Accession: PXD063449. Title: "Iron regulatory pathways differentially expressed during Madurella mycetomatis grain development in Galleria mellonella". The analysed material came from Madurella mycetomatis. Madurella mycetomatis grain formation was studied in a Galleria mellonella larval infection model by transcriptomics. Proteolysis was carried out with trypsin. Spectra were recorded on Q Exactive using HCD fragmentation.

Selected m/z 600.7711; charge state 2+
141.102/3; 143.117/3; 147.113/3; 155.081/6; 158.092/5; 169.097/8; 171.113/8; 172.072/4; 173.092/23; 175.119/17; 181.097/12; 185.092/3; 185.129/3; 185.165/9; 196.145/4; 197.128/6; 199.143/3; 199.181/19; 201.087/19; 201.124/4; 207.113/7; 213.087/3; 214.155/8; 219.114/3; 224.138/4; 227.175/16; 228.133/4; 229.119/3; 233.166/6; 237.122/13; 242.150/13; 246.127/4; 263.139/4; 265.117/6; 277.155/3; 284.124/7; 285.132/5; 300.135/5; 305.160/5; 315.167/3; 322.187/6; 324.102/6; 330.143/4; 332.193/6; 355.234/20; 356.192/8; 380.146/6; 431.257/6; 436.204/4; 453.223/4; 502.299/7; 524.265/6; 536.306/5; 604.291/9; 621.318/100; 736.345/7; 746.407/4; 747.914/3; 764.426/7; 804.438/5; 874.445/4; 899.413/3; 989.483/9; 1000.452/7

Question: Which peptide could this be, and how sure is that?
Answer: {"AETYDPAMFR": 0.99}

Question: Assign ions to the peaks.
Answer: internal PA-CO at 141.102, y1-NH3 at 158.092, internal PA at 169.097, a2 at 173.092, y1 at 175.119, internal DP-CO at 185.092, b2 at 201.087, internal DP at 213.087, internal TY-CO at 237.122, internal TY at 265.117, b3-H2O at 284.124, internal PAM at 300.135, y2-NH3 at 305.160, y2 at 322.187, internal TYD at 380.146, y3-NH3 at 436.204, y3 at 453.223, y4 at 524.265, y5-NH3 at 604.291, y5 at 621.318, y6 at 736.345, y7 at 899.413, y8 at 1000.452

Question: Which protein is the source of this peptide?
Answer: NADP-dependent mannitol dehydrogenase (MMYC01_200034, A0A150ASN8), residues 210 to 219.

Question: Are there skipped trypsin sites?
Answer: No missed sites.

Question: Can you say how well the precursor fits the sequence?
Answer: The error is -0.4 ppm relative to the theoretical m/z of 600.7713.

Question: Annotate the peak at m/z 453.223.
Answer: It is y3 at m/z 453.223: the last 3 residues (MFR), charge 1+.